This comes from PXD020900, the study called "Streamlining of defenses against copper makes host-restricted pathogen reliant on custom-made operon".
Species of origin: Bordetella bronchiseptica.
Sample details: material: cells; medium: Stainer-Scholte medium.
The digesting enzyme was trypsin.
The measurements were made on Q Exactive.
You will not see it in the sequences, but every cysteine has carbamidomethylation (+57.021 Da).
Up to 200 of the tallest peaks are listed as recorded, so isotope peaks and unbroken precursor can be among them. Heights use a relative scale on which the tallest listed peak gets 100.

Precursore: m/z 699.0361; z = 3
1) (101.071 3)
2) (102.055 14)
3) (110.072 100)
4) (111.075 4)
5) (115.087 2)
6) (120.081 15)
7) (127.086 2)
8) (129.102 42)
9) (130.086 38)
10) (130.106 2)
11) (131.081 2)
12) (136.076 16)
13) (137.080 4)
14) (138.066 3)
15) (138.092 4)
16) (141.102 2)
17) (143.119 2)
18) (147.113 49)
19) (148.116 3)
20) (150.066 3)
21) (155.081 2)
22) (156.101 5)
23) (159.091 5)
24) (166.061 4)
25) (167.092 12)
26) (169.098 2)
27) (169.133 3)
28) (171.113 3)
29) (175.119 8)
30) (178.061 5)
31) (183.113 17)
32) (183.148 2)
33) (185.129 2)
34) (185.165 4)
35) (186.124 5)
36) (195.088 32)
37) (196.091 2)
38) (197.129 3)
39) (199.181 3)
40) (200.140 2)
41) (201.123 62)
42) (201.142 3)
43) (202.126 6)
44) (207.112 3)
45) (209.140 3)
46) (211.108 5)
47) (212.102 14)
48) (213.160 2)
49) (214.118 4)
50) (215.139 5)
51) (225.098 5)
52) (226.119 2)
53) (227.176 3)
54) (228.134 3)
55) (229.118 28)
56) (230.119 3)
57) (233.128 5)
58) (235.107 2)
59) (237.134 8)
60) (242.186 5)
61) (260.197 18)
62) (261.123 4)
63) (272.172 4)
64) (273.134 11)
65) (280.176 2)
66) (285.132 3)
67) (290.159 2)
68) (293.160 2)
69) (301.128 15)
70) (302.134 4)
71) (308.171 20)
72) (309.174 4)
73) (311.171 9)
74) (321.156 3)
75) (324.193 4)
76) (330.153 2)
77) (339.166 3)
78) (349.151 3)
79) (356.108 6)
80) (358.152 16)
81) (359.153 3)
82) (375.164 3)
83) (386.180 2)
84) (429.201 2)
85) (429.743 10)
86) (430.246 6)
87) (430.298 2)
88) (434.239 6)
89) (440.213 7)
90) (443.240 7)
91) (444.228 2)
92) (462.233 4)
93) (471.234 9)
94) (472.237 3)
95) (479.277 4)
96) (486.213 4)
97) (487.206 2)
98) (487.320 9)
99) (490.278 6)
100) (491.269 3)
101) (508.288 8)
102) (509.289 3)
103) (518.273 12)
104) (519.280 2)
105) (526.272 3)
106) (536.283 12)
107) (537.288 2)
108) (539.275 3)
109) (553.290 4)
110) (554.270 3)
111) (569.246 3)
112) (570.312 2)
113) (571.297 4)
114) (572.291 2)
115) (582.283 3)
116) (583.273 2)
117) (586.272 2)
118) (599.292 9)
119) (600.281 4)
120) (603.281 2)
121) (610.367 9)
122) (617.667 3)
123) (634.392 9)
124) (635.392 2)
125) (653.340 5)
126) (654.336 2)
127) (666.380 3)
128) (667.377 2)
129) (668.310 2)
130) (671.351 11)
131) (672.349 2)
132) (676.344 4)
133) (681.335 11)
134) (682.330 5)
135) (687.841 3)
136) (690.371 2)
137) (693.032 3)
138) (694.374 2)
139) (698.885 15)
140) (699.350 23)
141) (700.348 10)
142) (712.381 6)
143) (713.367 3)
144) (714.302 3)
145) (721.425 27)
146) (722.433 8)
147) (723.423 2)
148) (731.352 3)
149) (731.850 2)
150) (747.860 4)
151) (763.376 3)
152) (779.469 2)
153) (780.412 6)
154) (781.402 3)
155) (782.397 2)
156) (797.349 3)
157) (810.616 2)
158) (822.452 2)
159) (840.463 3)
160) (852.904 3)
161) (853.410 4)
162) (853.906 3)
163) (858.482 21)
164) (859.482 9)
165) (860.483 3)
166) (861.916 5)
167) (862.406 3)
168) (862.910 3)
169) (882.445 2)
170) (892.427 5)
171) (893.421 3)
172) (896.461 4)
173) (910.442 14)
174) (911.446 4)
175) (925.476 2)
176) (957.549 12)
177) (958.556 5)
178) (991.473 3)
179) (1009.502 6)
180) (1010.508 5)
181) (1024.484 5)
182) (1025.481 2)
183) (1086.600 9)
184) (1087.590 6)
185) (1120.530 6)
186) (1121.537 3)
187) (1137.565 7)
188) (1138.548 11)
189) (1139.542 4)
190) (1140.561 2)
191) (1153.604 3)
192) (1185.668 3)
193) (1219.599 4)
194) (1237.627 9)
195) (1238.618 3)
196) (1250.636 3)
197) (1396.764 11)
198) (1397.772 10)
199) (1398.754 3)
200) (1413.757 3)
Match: EVLGHYPNVEVHSFGGLLK - 99%
Chemical formula: C97H147N25O27
Monoisotopic mass: 2094.0898 Da
Bond coverage: 14 of 18
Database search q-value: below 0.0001
From protein: Phosphopantetheine adenylyltransferase (coaD, Q7WNU4)
Taxon: Bordetella bronchiseptica
What each peak is: 110.072 Imm-H | 201.123 a2 | 147.113 y1 | 129.102 y1-H2O | 130.086 y1-NH3 | 195.088 GH internal | 229.118 b2 | 721.425 y7 | 858.482 y8 | 308.171 LGH internal | 260.197 y2 | 358.152 GHY internal | 136.076 Imm-Y | 301.128 HY internal | 120.081 Imm-F | 212.102 PN internal | 910.442 b8 | 102.055 a1 | 536.283 b5 | 518.273 b5-H2O | 957.549 y9 | 167.092 GH-CO internal | 273.134 HY-CO internal | 1396.764 y13 | 1138.548 b10 | 681.335 b6-H2O | 1397.772 y13 M+1 | 429.743 y8 2+ | 634.392 y6 | 859.482 y8 M+1 | 1086.600 y10 | 471.234 LGHY internal | 487.320 y5 | 1237.627 b11 | 311.171 PNV internal | 237.134 VH internal | 722.433 y7 M+1 | 508.288 a5 | 440.213 PNVE internal | 780.412 y14 2+ | 430.246 y8 2+ M+1 | 1120.530 b10-H2O | 202.126 a2 M+1 | 1009.502 b9 | 861.916 b16 2+ | 225.098 HS internal | 211.108 b2-H2O | 242.186 y2-H2O | 958.556 y9 M+1 | 1010.508 b9 M+1 | 892.427 b8-H2O | 186.124 NV-CO internal | 233.128 YP-CO internal | 1219.599 b11-H2O | 214.118 NV internal | 261.123 YP internal | 309.174 LGH internal M+1 | 324.193 b3-H2O | 911.446 b8 M+1 | 853.410 b16-NH3 2+ | 676.344 PNVEVH internal | 302.134 HY internal M+1 | 185.165 VL-CO internal | 111.075 Imm-H M+1 | 137.080 Imm-Y M+1 | 479.277 y9 2+ | 1139.542 b10 M+1 | 207.112 SF-CO internal | 228.134 GGL internal | 171.113 LG internal | 199.181 LL-CO internal | 853.906 b16-NH3 2+ M+1 | 852.904 b16-H2O 2+ | 731.352 b13 2+ | 375.164 YPN internal | 349.151 SFGG internal | 509.289 a5 M+1 | 860.483 y8 M+2 | 687.841 b12 2+ | 840.463 y8-H2O | 1121.537 b10-H2O M+1 | 148.116 y1 M+1 | 209.140 VH-CO internal | 230.119 b2 M+1 | 693.032 precursor-H2O 3+ | 1185.668 y11 | 472.237 LGHY internal M+1 | 359.153 GHY internal M+1 | 227.176 LL internal | 130.106 y1-H2O M+1 | 882.445 a8 | 143.119 LG-CO internal | 537.288 b5 M+1 | 430.298 y4 | 196.091 GH internal M+1 | 235.107 SF internal | 519.280 b5-H2O M+1 | 635.392 y6 M+1 | 690.371 y13-NH3 2+ | 731.850 b13 2+ M+1 | 925.476 y17-NH3 2+ | 213.160 VL internal